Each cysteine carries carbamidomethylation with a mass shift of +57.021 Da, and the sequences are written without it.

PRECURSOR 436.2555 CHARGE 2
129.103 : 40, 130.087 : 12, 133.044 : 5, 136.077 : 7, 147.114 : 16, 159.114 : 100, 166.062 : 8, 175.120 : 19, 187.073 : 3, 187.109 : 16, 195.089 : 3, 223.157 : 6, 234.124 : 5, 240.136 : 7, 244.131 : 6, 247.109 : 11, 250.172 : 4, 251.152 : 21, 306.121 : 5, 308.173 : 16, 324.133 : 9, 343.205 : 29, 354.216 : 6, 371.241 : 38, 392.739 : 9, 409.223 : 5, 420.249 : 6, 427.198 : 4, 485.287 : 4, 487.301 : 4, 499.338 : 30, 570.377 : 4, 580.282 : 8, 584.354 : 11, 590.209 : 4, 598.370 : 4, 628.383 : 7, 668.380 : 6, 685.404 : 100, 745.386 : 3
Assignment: SVGEKPVR (firm, 99%)
Mods: none; Theoretical neutral mass: 870.4923 Da; Explained intensity: 62%; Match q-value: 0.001; Specificity: one end was not made by the enzyme; Residues the ladder does not order: P6-V7
Assigned peaks:
159.114  a2
175.120  y1
187.073  internal GE
187.109  b2
244.131  b3
250.172  y4 2+
343.205  y6 2+
354.216  y3-NH3
371.241  y3
392.739  y7 2+
499.338  y4
628.383  y5
668.380  y6-NH3
685.404  y6

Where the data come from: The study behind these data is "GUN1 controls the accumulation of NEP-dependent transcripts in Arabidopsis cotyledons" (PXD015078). The biological material was derived from Arabidopsis thaliana. Conditions of this sample: strain: Col-0; genotype: wild type; material: seedlings (cotyledons); treatment: lincomycin; time: 6 days after sowing; extract: soluble protein fraction. Proteolysis was carried out with trypsin. The spectra were recorded on Q Exactive.